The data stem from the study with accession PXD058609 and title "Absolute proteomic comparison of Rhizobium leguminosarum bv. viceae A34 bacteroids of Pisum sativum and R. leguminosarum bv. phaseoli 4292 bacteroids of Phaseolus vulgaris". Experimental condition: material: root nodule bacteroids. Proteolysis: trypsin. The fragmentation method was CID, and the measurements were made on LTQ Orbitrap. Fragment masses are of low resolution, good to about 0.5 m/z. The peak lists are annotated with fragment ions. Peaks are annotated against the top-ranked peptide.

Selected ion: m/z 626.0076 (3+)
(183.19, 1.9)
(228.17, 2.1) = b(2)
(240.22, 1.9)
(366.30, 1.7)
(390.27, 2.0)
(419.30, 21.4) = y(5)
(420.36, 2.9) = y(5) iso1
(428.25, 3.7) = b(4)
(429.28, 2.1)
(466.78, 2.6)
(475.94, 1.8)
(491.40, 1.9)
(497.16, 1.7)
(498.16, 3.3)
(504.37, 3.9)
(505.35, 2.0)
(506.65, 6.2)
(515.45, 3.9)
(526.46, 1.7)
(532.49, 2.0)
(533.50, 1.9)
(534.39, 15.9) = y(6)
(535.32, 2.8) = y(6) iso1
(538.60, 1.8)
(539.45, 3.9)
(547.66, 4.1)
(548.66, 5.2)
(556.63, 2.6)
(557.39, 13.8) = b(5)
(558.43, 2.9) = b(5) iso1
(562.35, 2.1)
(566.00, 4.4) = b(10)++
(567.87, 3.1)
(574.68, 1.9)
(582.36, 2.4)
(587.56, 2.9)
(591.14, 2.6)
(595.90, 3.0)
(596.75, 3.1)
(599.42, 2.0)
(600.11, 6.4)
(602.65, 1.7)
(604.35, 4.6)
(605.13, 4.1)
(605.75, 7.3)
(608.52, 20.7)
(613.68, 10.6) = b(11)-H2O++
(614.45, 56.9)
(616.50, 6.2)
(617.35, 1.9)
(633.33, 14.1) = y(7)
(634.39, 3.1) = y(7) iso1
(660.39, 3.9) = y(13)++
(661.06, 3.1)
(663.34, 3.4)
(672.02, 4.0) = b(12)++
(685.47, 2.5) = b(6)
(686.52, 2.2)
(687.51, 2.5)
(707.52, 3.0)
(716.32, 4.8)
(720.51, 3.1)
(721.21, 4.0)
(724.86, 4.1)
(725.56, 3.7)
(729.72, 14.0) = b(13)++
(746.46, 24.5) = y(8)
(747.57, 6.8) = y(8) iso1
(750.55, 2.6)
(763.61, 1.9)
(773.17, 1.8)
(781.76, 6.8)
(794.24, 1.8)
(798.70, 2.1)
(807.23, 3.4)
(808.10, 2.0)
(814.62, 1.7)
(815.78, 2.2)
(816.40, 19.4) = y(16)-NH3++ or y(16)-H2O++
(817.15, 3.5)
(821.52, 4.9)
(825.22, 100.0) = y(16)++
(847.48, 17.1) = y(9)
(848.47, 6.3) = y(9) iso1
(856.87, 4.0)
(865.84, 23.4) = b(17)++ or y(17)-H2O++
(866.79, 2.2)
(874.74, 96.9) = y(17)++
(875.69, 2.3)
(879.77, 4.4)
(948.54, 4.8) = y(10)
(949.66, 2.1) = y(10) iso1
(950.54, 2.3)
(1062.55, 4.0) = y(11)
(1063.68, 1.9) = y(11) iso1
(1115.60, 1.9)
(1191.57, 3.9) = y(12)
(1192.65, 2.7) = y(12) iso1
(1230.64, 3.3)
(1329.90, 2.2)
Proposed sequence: KVSIEKENTTIVDGSGAK [99%]
PTMs: none; Elemental formula: C79H138N22O30; Share of listed intensity explained: 61%; Backbone bonds with an ion: 12 of 17; Residues the ladder does not order: S3-I4, G14-K18